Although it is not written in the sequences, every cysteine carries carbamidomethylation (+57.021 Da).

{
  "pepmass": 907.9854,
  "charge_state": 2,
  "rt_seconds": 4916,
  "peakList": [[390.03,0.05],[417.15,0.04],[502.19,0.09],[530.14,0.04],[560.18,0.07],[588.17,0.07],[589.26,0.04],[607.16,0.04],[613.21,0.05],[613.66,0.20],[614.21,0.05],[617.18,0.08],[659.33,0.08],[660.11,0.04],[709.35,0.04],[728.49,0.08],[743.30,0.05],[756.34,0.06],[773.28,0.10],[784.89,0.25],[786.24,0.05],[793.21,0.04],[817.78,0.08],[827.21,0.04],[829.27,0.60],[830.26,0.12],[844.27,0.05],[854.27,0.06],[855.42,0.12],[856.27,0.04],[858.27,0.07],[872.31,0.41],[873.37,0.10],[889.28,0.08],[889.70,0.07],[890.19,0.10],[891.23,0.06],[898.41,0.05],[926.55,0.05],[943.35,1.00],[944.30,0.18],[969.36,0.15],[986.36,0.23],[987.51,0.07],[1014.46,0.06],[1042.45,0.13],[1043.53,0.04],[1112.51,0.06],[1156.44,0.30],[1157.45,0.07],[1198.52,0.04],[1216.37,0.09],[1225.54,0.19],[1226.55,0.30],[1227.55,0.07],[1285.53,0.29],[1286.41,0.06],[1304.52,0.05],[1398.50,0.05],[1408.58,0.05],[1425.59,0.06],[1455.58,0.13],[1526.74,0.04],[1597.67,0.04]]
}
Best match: VFIGLENVNPDNLTAAK [99%]
Monoisotopic mass: 1813.9574 Da; Share of listed intensity explained: 70%; Backbone bonds with an ion: 13 of 16; Measured neutral mass: 1813.956 Da; Residues the ladder does not order: P10-D11, N12-L13, A16-K17
Annotation: [(390.03, "y4"), (417.15, "b4"), (502.19, "a5"), (530.14, "b5"), (617.18, "y6"), (659.33, "b6"), (756.34, "b7-NH3"), (773.28, "b7"), (784.89, "y15++"), (829.27, "y8"), (830.26, "y8 isotope"), (854.27, "b8-H2O"), (855.42, "b8-NH3"), (856.27, "b8-NH3 isotope"), (858.27, "y16++"), (872.31, "b8"), (873.37, "b8 isotope"), (943.35, "y9"), (944.30, "y9 isotope"), (969.36, "b9-NH3"), (986.36, "b9"), (987.51, "b9 isotope"), (1042.45, "y10"), (1043.53, "y10 isotope"), (1156.44, "y11"), (1157.45, "y11 isotope"), (1198.52, "b11"), (1285.53, "y12"), (1286.41, "y12 isotope"), (1398.50, "y13"), (1408.58, "b13-NH3"), (1425.59, "b13"), (1455.58, "y14"), (1526.74, "b14"), (1597.67, "b15")]

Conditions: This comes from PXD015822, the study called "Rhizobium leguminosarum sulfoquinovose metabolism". The sample was obtained from Rhizobium cf. leguminosarum. The study examines how Rhizobium leguminosarum metabolises sulfoquinovose by comparing whole-cell proteomes of cultures grown with and without sulfoquinovose. Five biological replicates per growth condition were analysed by label-free quantification. Recorded for this sample: material: whole cell lysate; treatment: sulfoquinovose. Protease used: trypsin. The spectra come from LTQ Orbitrap Elite, and fragmentation was by CID. Fragment m/z values are accurate only to about 0.5.